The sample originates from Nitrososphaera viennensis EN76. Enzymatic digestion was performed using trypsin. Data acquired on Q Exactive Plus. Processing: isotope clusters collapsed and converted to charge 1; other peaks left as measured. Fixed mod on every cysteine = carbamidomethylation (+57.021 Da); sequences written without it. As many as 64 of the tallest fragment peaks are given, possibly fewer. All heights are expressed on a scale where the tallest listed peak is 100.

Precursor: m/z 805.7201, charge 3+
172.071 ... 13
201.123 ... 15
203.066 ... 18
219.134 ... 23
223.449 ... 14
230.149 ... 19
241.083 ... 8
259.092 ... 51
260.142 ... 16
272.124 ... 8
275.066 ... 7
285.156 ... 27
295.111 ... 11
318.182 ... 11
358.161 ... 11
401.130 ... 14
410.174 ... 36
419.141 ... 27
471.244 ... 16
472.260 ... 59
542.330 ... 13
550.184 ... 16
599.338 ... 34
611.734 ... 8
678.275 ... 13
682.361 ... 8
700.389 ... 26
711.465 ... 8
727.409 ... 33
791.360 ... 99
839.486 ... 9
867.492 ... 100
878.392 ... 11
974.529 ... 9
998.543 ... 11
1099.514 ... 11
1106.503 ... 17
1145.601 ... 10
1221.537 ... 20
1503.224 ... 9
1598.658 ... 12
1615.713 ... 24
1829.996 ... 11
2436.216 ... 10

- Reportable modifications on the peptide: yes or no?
  No.

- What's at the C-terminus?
  That is serine (S).

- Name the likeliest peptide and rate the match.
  {"SDSEMKISIDDFETKLVEEIS": "secure"}

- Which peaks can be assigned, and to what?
  201.123 y2-H2O, 203.066 b2, 219.134 y2, 358.161 int(VEE), 401.130 b4-H2O, 419.141 b4, 471.244 int(LVEE), 550.184 b5, 678.275 b6, 791.360 b7, 878.392 b8, 1106.503 b10, 1221.537 b11

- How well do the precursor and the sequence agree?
  Expected m/z 805.7210; deviation -1.1 ppm.

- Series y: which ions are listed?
  y2.

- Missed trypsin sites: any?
  2: after K6 and K15.